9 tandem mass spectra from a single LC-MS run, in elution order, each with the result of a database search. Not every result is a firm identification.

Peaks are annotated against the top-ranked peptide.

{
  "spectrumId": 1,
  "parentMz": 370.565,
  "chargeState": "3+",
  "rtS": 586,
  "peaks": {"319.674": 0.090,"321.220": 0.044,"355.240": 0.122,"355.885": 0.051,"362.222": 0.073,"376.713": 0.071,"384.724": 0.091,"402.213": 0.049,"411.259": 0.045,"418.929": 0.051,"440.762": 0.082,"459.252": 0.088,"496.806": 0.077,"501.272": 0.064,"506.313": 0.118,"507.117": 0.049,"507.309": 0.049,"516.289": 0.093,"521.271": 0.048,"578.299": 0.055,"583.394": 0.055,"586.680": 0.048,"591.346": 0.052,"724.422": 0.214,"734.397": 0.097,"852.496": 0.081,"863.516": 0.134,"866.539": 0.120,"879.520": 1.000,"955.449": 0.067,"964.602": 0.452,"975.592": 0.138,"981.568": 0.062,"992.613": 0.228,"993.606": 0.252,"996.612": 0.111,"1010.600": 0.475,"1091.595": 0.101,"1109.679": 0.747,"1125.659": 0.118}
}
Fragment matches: none
Sequence: no confident match

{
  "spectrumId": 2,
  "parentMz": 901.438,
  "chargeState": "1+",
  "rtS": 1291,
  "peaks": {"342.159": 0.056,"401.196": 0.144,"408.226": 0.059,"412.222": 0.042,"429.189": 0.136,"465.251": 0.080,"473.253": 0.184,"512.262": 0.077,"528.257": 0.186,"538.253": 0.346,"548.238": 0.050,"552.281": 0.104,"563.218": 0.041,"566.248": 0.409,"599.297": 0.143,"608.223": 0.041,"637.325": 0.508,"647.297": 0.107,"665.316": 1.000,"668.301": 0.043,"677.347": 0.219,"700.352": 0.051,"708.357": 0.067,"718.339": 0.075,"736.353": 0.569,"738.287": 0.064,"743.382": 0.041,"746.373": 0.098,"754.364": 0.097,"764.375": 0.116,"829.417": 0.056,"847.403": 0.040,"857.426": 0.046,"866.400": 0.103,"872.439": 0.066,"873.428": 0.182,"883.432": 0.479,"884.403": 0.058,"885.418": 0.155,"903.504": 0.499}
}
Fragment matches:
* 473.253 = y4
* 677.347 = y6
* 764.375 = y7
* 429.189 = b4
* 566.248 = b5
* 665.316 = b6
* 736.353 = b7
* 548.238 = b5-H2O
* 718.339 = b7-H2O
* 401.196 = a4
* 538.253 = a5
* 637.325 = a6
* 708.357 = a7
* 884.403 = parent-NH3
* 342.159 = GFH internal
Sequence: HSGFHVAF
ID confidence: 0.95
Next best: none
Modifications: none | Calculated monoisotopic mass: 900.4242 Da

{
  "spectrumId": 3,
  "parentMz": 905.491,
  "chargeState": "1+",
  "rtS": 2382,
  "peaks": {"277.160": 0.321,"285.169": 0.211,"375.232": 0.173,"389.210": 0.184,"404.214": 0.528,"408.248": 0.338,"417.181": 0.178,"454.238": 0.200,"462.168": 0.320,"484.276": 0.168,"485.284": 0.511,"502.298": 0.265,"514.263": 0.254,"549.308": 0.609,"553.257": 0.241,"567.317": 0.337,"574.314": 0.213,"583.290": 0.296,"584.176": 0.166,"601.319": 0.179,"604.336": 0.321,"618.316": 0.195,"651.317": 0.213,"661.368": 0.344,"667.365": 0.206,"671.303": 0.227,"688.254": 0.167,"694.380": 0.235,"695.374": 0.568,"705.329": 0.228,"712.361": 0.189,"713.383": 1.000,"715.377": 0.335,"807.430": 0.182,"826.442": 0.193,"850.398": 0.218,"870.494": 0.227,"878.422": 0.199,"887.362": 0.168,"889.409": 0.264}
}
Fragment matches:
* 404.214 = y4
* 604.336 = y6
* 389.210 = b4
* 502.298 = b5
* 484.276 = b5-H2O
* 713.383 = b7-H2O
Sequence: TLSSITQGV
ID confidence: 0.80
Next best: none

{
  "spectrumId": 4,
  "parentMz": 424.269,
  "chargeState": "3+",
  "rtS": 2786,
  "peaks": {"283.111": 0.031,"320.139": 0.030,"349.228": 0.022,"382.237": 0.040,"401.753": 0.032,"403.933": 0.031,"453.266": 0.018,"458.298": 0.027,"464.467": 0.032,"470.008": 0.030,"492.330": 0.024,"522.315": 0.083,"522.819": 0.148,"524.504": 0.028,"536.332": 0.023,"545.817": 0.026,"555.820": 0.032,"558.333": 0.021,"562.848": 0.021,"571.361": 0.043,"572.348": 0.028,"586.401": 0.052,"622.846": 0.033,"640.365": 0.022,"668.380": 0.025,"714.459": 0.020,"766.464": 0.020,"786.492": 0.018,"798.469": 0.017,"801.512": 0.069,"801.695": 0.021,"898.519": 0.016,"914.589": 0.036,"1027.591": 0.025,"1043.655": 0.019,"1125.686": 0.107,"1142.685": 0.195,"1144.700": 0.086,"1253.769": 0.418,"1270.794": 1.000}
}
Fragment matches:
* 586.401 = y5
* 714.459 = y6
* 801.512 = y7
* 914.589 = y8
* 1043.655 = y9
* 522.315 = y9^2
* 1142.685 = y10
* 798.469 = b7
* 562.848 = b10^2
* 349.228 = y6-NH3^2
* 1125.686 = y10-NH3
* 453.266 = b4-NH3
* 668.380 = b6-NH3
* 1270.794 = parent
Sequence: KVELSQLRVAK
ID confidence: 0.99
Next best: none
Modifications: none | Calculated monoisotopic mass: 1269.7769 Da

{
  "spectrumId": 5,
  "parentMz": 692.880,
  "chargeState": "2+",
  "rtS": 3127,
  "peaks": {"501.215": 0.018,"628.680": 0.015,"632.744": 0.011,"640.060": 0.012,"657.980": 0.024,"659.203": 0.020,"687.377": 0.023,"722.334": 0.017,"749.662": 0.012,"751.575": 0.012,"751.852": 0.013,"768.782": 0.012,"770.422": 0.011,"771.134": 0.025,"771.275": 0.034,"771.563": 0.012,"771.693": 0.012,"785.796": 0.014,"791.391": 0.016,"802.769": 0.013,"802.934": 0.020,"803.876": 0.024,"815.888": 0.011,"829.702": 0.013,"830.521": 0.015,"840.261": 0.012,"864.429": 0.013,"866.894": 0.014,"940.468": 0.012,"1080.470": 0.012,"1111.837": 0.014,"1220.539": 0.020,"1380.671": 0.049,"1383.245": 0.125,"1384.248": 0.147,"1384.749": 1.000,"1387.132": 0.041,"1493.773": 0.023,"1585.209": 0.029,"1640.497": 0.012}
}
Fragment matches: none
Sequence: unknown

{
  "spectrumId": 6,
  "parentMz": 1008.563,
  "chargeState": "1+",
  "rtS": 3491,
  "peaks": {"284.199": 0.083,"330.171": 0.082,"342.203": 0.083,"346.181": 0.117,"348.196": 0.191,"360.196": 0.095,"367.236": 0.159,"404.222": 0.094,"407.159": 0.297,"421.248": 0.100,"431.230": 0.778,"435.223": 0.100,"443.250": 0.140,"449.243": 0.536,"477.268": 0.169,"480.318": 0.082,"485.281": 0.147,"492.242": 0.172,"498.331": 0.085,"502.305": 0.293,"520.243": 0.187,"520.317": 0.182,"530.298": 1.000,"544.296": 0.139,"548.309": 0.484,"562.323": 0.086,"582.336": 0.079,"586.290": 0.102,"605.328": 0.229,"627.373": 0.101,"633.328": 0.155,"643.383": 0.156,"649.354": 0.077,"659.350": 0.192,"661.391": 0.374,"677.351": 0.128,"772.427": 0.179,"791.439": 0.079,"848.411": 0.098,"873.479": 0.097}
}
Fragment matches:
* 348.196 = b3
* 449.243 = b4
* 548.309 = b5
* 661.391 = b6
* 330.171 = y3-H2O
* 443.250 = y4-H2O
* 431.230 = b4-H2O
* 530.298 = b5-H2O
* 643.383 = b6-H2O
* 772.427 = b7-H2O
* 873.479 = b8-H2O
* 421.248 = a4
* 520.317 = a5
* 342.203 = VIE internal
* 477.268 = LYTV internal
Sequence: ALYTVIETV
ID confidence: 0.90
Next best: none
Modifications: none | Calculated monoisotopic mass: 1007.5539 Da

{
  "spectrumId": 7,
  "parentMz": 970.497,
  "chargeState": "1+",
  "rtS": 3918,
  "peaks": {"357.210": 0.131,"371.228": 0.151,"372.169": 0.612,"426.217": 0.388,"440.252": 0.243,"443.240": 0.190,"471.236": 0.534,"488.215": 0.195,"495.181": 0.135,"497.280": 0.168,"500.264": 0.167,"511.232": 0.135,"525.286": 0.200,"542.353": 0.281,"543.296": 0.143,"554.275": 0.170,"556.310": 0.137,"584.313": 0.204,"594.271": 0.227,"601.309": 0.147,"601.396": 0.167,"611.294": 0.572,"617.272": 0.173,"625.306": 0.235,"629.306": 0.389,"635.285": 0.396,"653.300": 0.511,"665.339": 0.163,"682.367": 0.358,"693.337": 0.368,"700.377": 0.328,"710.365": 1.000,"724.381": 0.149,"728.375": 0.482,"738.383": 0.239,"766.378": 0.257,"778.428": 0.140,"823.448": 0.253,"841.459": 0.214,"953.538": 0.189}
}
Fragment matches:
* 443.240 = y4
* 500.264 = y5
* 841.459 = y8
* 372.169 = b3
* 471.236 = b4
* 728.375 = b7
* 823.448 = y8-H2O
* 710.365 = b7-H2O
* 357.210 = VGIS internal
Sequence: ELEVGISSH
ID confidence: 0.80
Next best: ERNAGPGRN [0.15]

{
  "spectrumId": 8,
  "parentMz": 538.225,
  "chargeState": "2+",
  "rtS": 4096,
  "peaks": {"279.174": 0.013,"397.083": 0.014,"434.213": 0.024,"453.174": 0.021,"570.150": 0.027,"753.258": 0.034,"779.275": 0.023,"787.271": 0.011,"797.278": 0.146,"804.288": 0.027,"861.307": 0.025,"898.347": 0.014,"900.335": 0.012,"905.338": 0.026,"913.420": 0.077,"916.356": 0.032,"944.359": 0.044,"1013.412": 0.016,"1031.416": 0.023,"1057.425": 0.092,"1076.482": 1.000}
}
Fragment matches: none
Sequence: no confident match

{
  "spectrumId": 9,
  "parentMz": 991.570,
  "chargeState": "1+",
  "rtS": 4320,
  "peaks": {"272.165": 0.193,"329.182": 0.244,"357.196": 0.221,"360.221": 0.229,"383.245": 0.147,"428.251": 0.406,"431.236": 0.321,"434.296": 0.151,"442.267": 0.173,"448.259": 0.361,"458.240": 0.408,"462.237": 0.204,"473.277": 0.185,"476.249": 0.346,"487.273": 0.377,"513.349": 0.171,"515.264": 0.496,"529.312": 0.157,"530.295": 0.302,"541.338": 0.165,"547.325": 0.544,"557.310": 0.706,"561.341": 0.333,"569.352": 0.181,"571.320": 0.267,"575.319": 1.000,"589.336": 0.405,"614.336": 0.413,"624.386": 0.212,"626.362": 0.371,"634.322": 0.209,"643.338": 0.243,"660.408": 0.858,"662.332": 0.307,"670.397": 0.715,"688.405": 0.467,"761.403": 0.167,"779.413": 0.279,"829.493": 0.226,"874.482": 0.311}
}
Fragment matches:
* 779.413 = y7
* 360.221 = b3
* 575.319 = b6
* 688.405 = b7
* 874.482 = b8
* 614.336 = y6-H2O
* 761.403 = y7-H2O
* 557.310 = b6-H2O
* 670.397 = b7-H2O
* 547.325 = a6
* 660.408 = a7
* 272.165 = TGL internal
* 329.182 = GTGL internal
* 357.196 = GLW internal
* 458.240 = TGLW internal
Sequence: VLFGTGLWV
ID confidence: 0.90
Next best: none
Modifications: none | Calculated monoisotopic mass: 990.5539 Da

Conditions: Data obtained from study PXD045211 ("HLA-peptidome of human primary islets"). Taxon: Homo sapiens. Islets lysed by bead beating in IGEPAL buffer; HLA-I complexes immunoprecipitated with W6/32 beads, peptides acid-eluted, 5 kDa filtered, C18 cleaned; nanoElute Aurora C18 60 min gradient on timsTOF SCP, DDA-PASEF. Sample details: material: pancreatic islets; clinical group: non-diabetic donor; treatment: none (untreated); extract: HLA class I-bound peptides (W6/32 immunoprecipitation). The experiment did not involve protease digestion of the sample. Instrument of acquisition: timsTOF SCP.